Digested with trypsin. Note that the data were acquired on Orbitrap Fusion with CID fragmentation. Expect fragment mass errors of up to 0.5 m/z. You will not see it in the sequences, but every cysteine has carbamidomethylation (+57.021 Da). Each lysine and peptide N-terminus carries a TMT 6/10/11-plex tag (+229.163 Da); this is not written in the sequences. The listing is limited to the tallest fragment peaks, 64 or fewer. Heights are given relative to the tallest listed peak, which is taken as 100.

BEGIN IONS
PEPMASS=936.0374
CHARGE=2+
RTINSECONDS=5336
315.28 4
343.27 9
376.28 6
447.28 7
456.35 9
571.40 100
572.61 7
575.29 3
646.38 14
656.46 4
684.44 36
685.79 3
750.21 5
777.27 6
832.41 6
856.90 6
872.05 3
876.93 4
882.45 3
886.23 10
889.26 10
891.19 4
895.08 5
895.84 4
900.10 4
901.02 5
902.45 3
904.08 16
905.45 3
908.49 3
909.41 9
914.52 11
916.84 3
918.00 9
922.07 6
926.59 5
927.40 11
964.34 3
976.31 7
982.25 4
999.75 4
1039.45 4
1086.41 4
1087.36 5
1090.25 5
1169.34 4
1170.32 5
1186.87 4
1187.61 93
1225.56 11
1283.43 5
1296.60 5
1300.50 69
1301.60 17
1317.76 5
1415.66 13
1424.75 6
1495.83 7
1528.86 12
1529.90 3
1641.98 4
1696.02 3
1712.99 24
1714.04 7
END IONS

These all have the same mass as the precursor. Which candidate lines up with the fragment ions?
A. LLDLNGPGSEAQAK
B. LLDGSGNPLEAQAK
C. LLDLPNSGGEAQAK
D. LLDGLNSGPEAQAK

C fits best. b and y ions matched to peaks: 16 for A, 15 for B, 23 for C and 16 for D.

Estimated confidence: near certain
Assignments: {"315.28": "a1", "343.27": "b1", "376.28": "y1", "447.28": "y2", "456.35": "b2", "571.40": "b3", "575.29": "y3", "646.38": "y4", "656.46": "a4", "684.44": "b4", "832.41": "y6", "889.26": "y7", "1039.45": "b8", "1187.61": "y10", "1225.56": "b10", "1296.60": "b11", "1300.50": "y11", "1301.60": "y11 M+1", "1415.66": "y12", "1424.75": "b12", "1495.83": "b13", "1528.86": "y13", "1529.90": "y13 M+1"}